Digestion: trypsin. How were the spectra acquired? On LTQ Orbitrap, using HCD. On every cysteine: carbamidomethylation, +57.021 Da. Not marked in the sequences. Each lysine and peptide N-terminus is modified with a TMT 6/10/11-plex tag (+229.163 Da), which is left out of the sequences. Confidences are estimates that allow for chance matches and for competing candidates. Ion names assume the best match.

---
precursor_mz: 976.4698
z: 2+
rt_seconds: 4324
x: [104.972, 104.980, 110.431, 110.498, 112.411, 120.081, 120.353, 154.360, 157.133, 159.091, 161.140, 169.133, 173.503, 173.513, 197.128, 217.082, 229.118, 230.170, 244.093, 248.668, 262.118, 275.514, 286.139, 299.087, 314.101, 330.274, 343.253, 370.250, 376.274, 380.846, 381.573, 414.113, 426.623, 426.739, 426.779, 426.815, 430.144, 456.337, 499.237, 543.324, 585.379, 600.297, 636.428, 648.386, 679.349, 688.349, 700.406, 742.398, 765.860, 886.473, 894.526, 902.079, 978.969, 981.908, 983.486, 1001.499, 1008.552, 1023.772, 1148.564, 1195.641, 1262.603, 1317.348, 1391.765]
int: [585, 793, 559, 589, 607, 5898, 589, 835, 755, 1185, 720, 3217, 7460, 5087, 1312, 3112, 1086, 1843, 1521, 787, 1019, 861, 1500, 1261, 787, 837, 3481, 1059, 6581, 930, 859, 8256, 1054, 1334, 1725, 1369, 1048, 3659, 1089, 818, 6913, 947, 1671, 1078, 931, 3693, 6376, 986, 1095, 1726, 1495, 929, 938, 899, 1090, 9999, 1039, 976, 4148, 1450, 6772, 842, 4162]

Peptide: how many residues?
Residues: 16.

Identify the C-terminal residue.
Residue: serine (S).

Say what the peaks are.
120.081: imm. F, 230.170: whole tag, 244.093: internal-GDA, 286.139: internal-LGD, 343.253: b1, 456.337: b2, 585.379: b3, 700.406: b4, 886.473: b6, 983.486: b7-H2O, 1001.499: b7, 1148.564: b8, 1262.603: b9

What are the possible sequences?
LLEDGEDFNLGDALDS (high)

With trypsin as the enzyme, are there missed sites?
None.

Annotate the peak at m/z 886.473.
The ion at m/z 886.473 is b6, corresponding to the first 6 residues (LLEDGE), charge 1+.

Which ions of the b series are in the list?
b1, b2, b3, b4, b6, b7, b8 and b9.

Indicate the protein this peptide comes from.
Keratin, type I cytoskeletal 18 (KRT18, P05783), residues 383 to 398.